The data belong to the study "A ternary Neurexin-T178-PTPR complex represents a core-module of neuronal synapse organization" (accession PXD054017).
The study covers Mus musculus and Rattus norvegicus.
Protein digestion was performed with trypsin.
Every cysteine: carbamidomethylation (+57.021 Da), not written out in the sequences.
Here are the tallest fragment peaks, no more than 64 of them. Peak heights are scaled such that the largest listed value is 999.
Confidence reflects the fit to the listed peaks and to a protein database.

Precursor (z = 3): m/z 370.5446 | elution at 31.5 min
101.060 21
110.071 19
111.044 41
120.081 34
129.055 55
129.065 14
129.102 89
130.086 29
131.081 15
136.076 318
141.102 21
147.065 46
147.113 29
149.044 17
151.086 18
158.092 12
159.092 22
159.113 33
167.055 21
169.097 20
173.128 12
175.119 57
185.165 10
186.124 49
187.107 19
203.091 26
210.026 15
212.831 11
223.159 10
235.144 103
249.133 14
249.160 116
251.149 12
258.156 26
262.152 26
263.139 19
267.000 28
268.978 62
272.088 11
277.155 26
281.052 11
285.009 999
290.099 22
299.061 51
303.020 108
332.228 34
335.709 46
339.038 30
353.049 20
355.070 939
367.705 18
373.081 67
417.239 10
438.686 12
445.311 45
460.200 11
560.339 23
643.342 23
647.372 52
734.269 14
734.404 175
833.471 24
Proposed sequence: LYVSSDLGKK
Probability correct: 99%
Next best: nothing close
Mods: none; Theoretical neutral mass: 1108.6128 Da; Error: -0.8 ppm; Backbone bonds with an ion: 7 of 9; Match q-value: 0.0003; Precursor neutral mass: 1108.612 Da; Residues whose order the peaks leave open: L1-Y2, G8-K9
Matched peaks: imm(Y) 136.076 | y(7) 734.404 | a(2) 249.160 | y(1)-H2O 129.102 | y(6) 647.372 | y(4) 445.311 | y(3) 332.228 | y(1) 147.113 | y(1)-NH3 130.086 | b(2) 277.155 | y(8) 833.471 | y(5) 560.339 | internal SSD 290.099 | y(7)(2+) 367.705 | internal SSD-H2O 272.088 | y(8)(2+) 417.239 | y(4)(2+) 223.159